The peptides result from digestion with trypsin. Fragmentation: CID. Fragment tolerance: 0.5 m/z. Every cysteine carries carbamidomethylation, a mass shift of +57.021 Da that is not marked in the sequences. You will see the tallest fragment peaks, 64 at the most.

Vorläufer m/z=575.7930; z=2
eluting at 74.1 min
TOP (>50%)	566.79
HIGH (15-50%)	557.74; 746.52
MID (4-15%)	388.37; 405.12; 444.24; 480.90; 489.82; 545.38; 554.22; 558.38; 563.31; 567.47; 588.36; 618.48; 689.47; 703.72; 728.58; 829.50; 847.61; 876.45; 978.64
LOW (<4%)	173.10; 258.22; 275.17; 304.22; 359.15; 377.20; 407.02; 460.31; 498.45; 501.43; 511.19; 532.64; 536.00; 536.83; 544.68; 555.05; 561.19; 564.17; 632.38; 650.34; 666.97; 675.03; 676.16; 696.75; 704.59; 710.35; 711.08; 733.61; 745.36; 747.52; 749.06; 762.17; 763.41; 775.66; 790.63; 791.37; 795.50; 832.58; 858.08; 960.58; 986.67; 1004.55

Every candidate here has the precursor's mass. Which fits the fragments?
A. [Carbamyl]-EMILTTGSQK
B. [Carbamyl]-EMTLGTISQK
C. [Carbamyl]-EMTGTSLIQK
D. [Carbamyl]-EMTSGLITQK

C; [Carbamyl]-EMTGTSLIQK.

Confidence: 90%
Peak assignments: [(173.10, "b1"), (304.22, "b2"), (388.37, "y3"), (405.12, "b3"), (444.24, "b4-H2O"), (489.82, "y9++"), (501.43, "y4"), (545.38, "b5-H2O"), (563.31, "b5"), (564.17, "b5 13C"), (566.79, "parent-H2O++"), (588.36, "y5"), (632.38, "b6-H2O"), (650.34, "b6"), (689.47, "y6"), (728.58, "y7-H2O"), (745.36, "b7-H2O"), (746.52, "y7"), (747.52, "y7 13C"), (763.41, "b7"), (829.50, "y8-H2O"), (847.61, "y8"), (876.45, "b8"), (960.58, "y9-H2O"), (978.64, "y9"), (1004.55, "b9")]